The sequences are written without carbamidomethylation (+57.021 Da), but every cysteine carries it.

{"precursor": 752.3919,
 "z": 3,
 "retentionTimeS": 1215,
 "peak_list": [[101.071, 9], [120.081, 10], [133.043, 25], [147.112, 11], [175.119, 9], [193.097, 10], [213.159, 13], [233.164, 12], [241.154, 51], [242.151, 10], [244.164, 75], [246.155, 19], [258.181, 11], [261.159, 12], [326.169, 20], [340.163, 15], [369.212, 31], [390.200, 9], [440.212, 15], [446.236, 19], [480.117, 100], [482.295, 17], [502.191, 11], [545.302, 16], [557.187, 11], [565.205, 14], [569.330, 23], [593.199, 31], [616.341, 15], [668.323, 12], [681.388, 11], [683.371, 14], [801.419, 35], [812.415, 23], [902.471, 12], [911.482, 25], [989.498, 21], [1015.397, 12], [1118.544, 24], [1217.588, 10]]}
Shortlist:
1) [+27.9949]-LVQLQAQSAAVESTGQAVAEAR [fairly high]
Modifications: formylation on the N-terminus; Elemental formula: C94H159N29O35; Monoisotopic mass: 2254.1553 Da; Precursor error: -0.7 ppm; Share of listed intensity explained: 38%; Residues the ladder does not order: L1-V2, Q5-A6, Q7-V11, G15-Q16, A19-E20
Annotation: 241.154 -> b2 | 801.419 -> y8 | 369.212 -> b3 | 1118.544 -> y11 | 989.498 -> y10 | 246.155 -> y2 | 446.236 -> y4 | 482.295 -> b4 | 545.302 -> y5 | 616.341 -> y6 | 213.159 -> a2 | 902.471 -> y9 | 681.388 -> b6 | 242.151 -> int(AAV) | 175.119 -> y1 | 101.071 -> immonium Q

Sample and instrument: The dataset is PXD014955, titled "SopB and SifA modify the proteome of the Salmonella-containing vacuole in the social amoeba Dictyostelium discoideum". The study's record names Dictyostelium discoideum and Salmonella enterica subsp. enterica serovar Typhimurium str. 14028S. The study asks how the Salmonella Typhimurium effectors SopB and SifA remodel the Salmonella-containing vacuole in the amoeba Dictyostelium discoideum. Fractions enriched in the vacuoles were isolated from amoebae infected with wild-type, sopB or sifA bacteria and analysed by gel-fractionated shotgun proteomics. Protease for the digest: trypsin. Tandem mass spectra were obtained on Q Exactive by means of HCD fragmentation.